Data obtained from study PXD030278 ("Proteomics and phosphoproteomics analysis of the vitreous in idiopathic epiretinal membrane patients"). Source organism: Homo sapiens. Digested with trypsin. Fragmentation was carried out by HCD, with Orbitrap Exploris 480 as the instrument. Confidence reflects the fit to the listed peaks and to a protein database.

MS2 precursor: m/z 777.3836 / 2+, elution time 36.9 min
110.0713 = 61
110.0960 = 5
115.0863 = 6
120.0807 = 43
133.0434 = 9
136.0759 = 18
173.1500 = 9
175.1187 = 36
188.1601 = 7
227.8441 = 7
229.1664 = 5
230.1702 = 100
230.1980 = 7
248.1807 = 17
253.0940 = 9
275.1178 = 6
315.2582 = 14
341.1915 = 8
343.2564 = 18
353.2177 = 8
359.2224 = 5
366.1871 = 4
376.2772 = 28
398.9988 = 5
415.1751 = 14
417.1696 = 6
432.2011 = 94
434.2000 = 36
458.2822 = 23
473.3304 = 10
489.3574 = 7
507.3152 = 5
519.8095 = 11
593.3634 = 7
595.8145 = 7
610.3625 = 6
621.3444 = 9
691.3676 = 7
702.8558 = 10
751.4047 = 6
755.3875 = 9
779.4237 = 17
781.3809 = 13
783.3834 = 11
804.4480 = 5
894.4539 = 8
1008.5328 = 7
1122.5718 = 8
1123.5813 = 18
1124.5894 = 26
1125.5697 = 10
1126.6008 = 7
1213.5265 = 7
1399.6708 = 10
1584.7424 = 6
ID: [+229.1629]-IDYC[+57.0215]ILDPC[+57.0215]R [firm]
Mods: a TMT 6/10/11-plex tag on the N-terminus, carbamidomethylation on C4 and carbamidomethylation on C9; Error: -3.5 ppm; Matched intensity: 44%; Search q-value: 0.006; Taxon: Homo sapiens; Measured neutral mass: 1552.753 Da; Stretches of unproven order: L6-D7, P8-C9
Fragment annotation: 133.0434 [immonium C(cam)], 136.0759 [immonium Y], 175.1187 [y1+], 230.1702 [cleaved tag], 315.2582 [a1+], 343.2564 [b1+], 415.1751 [y3-NH3+], 432.2011 [y3+], 458.2822 [b2+], 621.3444 [b3+], 755.3875 [y6-H2O+], 781.3809 [b4+], 894.4539 [b5+], 1122.5718 [b7+]